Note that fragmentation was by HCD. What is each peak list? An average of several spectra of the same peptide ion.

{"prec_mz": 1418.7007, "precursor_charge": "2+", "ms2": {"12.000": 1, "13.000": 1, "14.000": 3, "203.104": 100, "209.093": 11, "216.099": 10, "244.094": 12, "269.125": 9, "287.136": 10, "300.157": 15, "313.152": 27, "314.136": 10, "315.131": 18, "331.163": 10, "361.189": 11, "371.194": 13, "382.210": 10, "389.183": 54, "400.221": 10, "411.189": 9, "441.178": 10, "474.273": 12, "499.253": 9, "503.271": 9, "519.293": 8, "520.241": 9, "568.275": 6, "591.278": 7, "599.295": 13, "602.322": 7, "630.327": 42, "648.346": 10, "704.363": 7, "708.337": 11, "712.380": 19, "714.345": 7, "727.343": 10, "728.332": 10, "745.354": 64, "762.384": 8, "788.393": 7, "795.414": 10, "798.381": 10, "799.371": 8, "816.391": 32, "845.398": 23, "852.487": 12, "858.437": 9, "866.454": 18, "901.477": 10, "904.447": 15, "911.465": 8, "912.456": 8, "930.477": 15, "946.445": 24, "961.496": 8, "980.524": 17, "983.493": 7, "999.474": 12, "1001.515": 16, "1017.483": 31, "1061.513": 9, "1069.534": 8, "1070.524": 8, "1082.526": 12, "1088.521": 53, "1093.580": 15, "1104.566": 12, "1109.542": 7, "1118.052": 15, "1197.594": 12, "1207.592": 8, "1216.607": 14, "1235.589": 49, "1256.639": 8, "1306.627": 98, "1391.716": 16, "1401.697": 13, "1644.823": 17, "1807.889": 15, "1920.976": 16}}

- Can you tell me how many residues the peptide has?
  Length: 26 residues.

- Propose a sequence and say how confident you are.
  * YYNPAVHTAAFALPQYLQDALASQPS	99%

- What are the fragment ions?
  203.104,y2
331.163,y3
602.322,y6
441.178,b3
708.337,b6
845.398,b7
946.445,b8
1017.483,b9
1088.521,b10
1235.589,b11
1306.627,b12
1644.823,b15
1807.889,b16
904.447,b16^2
1920.976,b17
1082.526,b19^2
1118.052,b20^2
313.152,y3-H2O
314.136,y3-NH3
999.474,b9-H2O
1401.697,b13-H2O
1109.542,b20-NH3^2
1207.592,a11
216.099,int. SQ
244.094,int. QD
269.125,int. ASQ-H2O
287.136,int. ASQ
300.157,int. DAL
315.131,int. QDA
361.189,int. AAFA
371.194,int. DALA
382.210,int. NPAV
389.183,int. PQY
400.221,int. LASQ
520.241,int. YLQD
630.327,int. PQYLQ
745.354,int. PQYLQD